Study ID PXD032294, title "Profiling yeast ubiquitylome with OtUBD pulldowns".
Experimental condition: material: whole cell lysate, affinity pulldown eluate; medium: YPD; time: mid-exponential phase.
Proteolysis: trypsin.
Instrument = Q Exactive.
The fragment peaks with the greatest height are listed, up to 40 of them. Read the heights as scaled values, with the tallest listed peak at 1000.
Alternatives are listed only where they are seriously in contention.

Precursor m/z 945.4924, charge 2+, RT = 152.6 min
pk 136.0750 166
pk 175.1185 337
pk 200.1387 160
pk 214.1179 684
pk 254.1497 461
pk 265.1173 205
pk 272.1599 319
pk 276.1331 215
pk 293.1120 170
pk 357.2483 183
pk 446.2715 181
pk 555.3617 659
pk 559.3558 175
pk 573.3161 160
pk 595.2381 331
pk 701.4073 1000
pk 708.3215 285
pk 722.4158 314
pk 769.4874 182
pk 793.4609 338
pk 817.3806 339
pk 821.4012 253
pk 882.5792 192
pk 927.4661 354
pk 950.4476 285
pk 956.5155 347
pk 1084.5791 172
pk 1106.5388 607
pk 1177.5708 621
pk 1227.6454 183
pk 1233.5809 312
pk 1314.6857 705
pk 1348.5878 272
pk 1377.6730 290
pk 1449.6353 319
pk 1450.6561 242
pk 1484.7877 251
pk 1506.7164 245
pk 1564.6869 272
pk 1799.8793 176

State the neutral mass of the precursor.
1888.970 Da, found by subtracting 1.00728 from the m/z and multiplying the difference by 2.

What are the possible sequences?
EYLGISDDDITIPVALR, high

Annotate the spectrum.
136.0750 = imm Y | 175.1185 = y1 | 265.1173 = a2 | 293.1120 = b2 | 555.3617 = y5 | 769.4874 = y7 | 882.5792 = y8 | 1227.6454 = y11 | 1314.6857 = y12 | 1484.7877 = y14

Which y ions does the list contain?
y1, y5, y7, y8, y11, y12 and y14.

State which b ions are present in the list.
b2.